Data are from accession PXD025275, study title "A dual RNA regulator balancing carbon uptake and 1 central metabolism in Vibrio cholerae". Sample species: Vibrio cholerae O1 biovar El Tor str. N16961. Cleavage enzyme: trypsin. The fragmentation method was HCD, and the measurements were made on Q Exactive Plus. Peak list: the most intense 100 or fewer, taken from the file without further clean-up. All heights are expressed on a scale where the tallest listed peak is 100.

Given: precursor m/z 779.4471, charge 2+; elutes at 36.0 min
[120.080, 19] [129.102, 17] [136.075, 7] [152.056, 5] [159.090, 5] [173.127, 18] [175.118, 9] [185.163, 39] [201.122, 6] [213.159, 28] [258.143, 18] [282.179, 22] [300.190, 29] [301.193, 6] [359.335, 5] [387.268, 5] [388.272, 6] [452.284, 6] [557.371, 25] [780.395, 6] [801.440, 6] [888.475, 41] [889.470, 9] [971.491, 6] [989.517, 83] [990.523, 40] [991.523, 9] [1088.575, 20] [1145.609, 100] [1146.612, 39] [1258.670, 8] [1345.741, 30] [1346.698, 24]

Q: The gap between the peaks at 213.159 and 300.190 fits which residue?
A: Difference 87.031, in line with serine (S) (residue mass 87.032).

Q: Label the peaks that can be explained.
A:
173.127  int SL-CO
175.118  y1
185.163  a2
201.122  int SL
213.159  b2
258.143  int SLG
282.179  b3-H2O
300.190  b3
301.193  b3 M+1
387.268  y3
452.284  b5-H2O
557.371  y5
801.440  y7
888.475  y8
989.517  y9
990.523  y9 M+1
991.523  y9 M+2
1088.575  y10
1145.609  y11
1146.612  y11 M+1

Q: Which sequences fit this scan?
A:
#1 LVSLGVTSEDAVLVR - near certain, 99%